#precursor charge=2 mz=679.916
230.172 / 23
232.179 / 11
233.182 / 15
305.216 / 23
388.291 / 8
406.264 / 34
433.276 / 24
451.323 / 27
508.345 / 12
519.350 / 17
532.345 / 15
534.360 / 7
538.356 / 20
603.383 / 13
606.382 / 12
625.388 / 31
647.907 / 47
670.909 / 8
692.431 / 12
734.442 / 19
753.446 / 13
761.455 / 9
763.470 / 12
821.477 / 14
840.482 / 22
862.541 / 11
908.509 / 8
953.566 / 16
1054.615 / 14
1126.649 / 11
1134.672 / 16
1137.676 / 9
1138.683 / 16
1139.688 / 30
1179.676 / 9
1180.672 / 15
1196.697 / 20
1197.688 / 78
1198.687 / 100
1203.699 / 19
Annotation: 406.264 (b1), 625.388 (y3), 451.323 (y1), 305.216 (intact tag), 840.482 (y5), 538.356 (y2), 734.442 (b4), 519.350 (b2), 953.566 (y6), 821.477 (b5), 753.446 (y4), 606.382 (b3), 908.509 (b6), 670.909 (precursor-H2O(2+))
Likeliest peptide: [TMTpro]-TLSQSSK[TMTpro]
Probability: 0.99
Next best: none in contention
Modifications: a TMTpro tag on the N-terminus and a TMTpro tag on K7
Share of listed intensity explained: 32%
Bond coverage: 6 of 6

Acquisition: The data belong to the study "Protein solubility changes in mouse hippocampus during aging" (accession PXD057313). The sample under study is from Mus musculus. Experimental condition: run type: fraction series; material: hippocampus; fraction: 1. The digesting enzyme was trypsin. Mass spectrometer Orbitrap Exploris 480, fragmentation HCD.